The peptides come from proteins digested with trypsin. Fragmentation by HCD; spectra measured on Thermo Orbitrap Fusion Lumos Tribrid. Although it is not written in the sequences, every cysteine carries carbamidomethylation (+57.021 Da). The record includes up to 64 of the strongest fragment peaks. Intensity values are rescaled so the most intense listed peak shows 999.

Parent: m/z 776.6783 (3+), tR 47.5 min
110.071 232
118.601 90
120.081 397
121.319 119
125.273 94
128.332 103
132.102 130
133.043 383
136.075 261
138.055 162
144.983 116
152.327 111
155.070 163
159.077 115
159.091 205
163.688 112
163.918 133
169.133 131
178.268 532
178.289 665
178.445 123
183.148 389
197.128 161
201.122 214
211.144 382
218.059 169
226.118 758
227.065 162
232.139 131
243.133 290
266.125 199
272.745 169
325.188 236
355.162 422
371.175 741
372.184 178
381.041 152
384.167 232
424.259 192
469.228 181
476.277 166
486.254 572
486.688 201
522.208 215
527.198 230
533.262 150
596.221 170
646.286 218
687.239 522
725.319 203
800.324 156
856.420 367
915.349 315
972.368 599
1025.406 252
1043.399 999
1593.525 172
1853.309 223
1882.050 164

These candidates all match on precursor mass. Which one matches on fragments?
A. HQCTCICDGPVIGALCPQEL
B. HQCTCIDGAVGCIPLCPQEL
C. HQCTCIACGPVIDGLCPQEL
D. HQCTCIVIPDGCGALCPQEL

(B)

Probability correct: 99%
Assigned peaks:
H immonium 110.071
y1 132.102
C(cam) immonium 133.043
y2-H2O 243.133
b2 266.125
int(PQE) 355.162
int(CIP) 371.175
y3-NH3 372.184
y4-NH3 469.228
y4 486.254
b8++ 486.688
b9++ 522.208
b4 527.198
y5 646.286
b5 687.239
b6 800.324
y7 856.420
b7 915.349
b8 972.368
b9-H2O 1025.406
b9 1043.399